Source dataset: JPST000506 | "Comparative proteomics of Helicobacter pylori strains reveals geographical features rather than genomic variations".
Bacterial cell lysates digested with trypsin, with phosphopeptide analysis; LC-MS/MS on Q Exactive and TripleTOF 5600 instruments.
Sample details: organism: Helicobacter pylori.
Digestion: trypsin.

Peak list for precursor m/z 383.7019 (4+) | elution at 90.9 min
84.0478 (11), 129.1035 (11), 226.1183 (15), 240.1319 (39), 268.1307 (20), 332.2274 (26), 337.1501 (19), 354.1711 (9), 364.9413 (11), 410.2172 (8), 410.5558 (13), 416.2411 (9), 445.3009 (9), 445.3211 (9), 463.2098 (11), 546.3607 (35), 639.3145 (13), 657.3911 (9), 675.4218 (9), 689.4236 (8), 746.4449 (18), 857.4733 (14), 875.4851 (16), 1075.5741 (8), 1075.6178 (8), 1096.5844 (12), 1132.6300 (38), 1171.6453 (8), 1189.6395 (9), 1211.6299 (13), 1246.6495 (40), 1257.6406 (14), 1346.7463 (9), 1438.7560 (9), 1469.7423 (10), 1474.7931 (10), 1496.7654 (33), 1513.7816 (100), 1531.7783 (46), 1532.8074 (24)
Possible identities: {"EGVNKEEAETIK(cam)K": "70%", "none of these": "30%"}
Observed mass: 1530.778 Da
Ion assignments: 332.2274 -> y2 +K(cam)K, 445.3211 -> y3 +I, 546.3607 -> y4 +T, 746.4449 -> y6 +AE, 875.4851 -> y7 +E, 1132.6300 -> y9 +KE, 1246.6495 -> y10 +N, 129.1035 -> y1-H2O, 657.3911 -> y5-H2O, 857.4733 -> y7-H2O, 268.1307 -> b3-H2O, 639.3145 -> b6-H2O